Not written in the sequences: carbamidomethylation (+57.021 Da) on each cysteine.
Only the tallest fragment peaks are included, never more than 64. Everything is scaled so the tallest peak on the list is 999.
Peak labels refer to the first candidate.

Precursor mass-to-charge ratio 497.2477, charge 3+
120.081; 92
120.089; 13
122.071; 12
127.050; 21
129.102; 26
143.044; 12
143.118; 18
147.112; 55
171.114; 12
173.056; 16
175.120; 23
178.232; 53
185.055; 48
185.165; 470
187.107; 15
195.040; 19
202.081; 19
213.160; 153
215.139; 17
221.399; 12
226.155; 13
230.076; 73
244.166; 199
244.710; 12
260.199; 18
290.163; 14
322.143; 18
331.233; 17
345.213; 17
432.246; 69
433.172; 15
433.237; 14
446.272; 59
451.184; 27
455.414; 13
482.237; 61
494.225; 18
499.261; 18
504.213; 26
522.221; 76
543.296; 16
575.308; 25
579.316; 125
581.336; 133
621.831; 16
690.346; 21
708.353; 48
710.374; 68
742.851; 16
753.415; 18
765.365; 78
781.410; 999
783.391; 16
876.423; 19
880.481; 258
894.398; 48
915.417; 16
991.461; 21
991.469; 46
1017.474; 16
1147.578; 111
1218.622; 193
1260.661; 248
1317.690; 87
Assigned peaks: 147.112 y1 +K, 244.166 y2 +P, 345.213 y3 +T, 432.246 y4 +S, 579.316 y5 +F, 290.163 y5^2+, 708.353 y6 +E, 765.365 y7 +G, 991.469 y9 +PE, 1147.578 y10 +R, 1260.661 y11 +L, 230.076 b2 +DN, 499.261 b4 +LR, 129.102 y1-H2O, 226.155 y2-H2O, 690.346 y6-H2O, 876.423 y8-H2O, 621.831 y11-H2O^2+, 482.237 b4-NH3, 894.398 b8-NH3, 202.081 a2, 120.081 Imm-F
Top hit: DNLRPEGEFSTPK
Confidence: very high
Modified residues: none; Chemical formula: C64H100N18O23; Monoisotopic mass: 1488.7209 Da; Precursor error: +0.3 ppm; Organism: Trichoplusia ni

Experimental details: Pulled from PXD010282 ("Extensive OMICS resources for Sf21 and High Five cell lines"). Species in the dataset: Spodoptera frugiperda and Trichoplusia ni. Sample conditions: strain: High Five; material: cells; extract: tryptic peptides, high pH reversed-phase prefractionated; method: MaxQuant Andromeda peak list, HCD FTMS. The protein sample was treated with trypsin for digestion. Fragment peaks have been charge-reduced to 1+ wherever their charge could be determined.